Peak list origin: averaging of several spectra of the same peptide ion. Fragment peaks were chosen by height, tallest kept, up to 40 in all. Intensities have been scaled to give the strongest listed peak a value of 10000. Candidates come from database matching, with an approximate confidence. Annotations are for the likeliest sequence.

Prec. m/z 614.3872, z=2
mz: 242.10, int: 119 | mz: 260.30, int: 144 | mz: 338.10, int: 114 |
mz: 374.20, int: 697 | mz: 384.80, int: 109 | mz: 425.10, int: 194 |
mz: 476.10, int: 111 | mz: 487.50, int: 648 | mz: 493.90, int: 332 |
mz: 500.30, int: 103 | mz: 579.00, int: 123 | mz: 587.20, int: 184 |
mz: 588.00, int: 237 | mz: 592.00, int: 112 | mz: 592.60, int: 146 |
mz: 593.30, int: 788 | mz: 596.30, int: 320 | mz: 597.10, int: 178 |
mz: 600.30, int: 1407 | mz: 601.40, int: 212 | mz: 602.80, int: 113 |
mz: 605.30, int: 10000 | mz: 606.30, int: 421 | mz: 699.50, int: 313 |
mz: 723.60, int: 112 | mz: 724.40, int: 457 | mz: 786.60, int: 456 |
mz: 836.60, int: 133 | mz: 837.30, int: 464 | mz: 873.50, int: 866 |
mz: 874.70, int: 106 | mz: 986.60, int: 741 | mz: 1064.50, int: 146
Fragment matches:
y3+: 374.20
y4+: 487.50
y9++: 493.90
y5+: 600.30
y5+ M+1: 601.40
p-H2O++: 605.30
y6+: 699.50
b7-NH3+: 724.40
y7+: 786.60
y8+: 873.50
y9+: 986.60
Peptide: QIISSVLLNLK - 99%
Monoisotopic mass: 1226.7598 Da
Share of listed intensity explained: 78%
From protein: DNA-directed RNA polymerase I subunit rpa1 (rpa1, P15398)
Location: 745-755
Organism: Schizosaccharomyces pombe
Residues the ladder does not order: Q1-I2, N9-K11

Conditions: This sample is of Schizosaccharomyces pombe origin. Dissociation method: CID. The fragment scans are low resolution (about ±0.5 m/z).